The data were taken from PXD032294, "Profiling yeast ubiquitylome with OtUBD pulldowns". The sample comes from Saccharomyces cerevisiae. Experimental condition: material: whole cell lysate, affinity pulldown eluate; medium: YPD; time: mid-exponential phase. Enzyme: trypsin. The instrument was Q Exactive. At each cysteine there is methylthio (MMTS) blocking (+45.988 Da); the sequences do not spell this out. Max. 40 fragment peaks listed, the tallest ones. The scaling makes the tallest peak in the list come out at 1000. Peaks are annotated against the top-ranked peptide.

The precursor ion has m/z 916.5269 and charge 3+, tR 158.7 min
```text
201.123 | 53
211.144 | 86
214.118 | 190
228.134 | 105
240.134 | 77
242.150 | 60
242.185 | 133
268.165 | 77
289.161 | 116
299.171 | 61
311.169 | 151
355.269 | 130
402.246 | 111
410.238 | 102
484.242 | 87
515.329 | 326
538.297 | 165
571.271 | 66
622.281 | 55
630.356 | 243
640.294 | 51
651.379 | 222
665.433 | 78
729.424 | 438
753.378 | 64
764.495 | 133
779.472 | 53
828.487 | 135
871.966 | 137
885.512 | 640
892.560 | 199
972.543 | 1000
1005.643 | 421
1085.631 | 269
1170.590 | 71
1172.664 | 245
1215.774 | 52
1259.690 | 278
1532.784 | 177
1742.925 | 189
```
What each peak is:
- y2 +NR, 289.161
- y3 +I, 402.246
- y4 +L, 515.329
- y5 +D, 630.356
- y6 +V, 729.424
- y7 +V, 828.487
- y8 +G, 885.512
- y9 +S, 972.543
- y10 +L, 1085.631
- y11 +S, 1172.664
- y12 +S, 1259.690
- y15 +GSE, 1532.784
- y17 +PI, 1742.925
- y17^2, 871.966
- b2 +LK, 242.185
- b3 +I, 355.269
- b7, 665.433
- b8 +V, 764.495
- b9 +Q, 892.560
- b10 +I, 1005.643
- b12 +PI, 1215.774
- SL internal, 201.123
- IP internal, 211.144
- AAA internal, 214.118
- VQ internal, 228.134
- PAA internal, 240.134
- QI internal, 242.150
- PIG internal, 268.165
- AVQ internal, 299.171
- PAAA internal, 311.169
- PAAAV internal, 410.238
- PIGSE internal, 484.242
- PAAAVQ internal, 538.297
- PIGSES internal, 571.271
Suggested sequence: LKIPAAAVQIPIGSESSLSGVVDLINR
Certainty: 99%
Other contenders: none found
Formula: C122H211N33O38
Calculated mass: 2746.5593 Da
Intensity explained: 93%
Cleavages seen: 18 of 26
From protein: Elongation factor G, mitochondrial (MEF1, P25039)
Protein positions: 222-248
Organism: Saccharomyces cerevisiae